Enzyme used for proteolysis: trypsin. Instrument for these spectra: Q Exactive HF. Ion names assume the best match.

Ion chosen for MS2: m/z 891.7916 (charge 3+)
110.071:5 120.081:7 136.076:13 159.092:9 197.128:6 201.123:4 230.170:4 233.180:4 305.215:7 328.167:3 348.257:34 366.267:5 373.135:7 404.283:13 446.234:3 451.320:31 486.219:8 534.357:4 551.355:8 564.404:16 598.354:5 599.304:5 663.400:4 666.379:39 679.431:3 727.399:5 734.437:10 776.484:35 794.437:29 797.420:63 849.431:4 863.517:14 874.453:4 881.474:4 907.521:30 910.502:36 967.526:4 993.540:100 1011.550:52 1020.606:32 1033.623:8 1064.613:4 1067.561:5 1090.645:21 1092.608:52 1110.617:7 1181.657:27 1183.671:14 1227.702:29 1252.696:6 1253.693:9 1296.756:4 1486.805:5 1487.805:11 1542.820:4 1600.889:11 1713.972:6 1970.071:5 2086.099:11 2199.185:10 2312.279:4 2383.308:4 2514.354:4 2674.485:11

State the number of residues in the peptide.
It has 16 residues.

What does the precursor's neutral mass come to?
2672.353 Da, found by subtracting 1.00728 from the m/z and multiplying the difference by 3.

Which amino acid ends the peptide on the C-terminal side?
Lysine, i.e. K.

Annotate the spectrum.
{"120.081": "Imm-F", "136.076": "Imm-Y", "159.092": "Imm-W", "305.215": "intact tag", "404.283": "b1", "451.320": "y1", "534.357": "y2-64", "551.355": "b2", "598.354": "y2", "663.400": "y3-64", "727.399": "y3", "734.437": "y4-64", "794.437": "b4", "881.474": "y5-64", "907.521": "b5", "1020.606": "b6", "1183.671": "b7", "1296.756": "b8", "1542.820": "b10"}

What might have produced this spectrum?
[+304.2071]-VFQDLLYLMDWM[+15.9949]AEM[+15.9949]K[+304.2071]
ID confidence: highly likely, 95%

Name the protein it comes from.
Spectrin beta chain, non-erythrocytic 2 (Sptbn2, Q9QWN8), residues 536 to 551.

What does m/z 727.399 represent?
Peak m/z 727.399 -> y3: the last 3 residues (EMK), charge 1+.

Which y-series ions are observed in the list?
y1, y2 and y3.

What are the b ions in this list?
b1, b2, b4, b5, b6, b7, b8 and b10.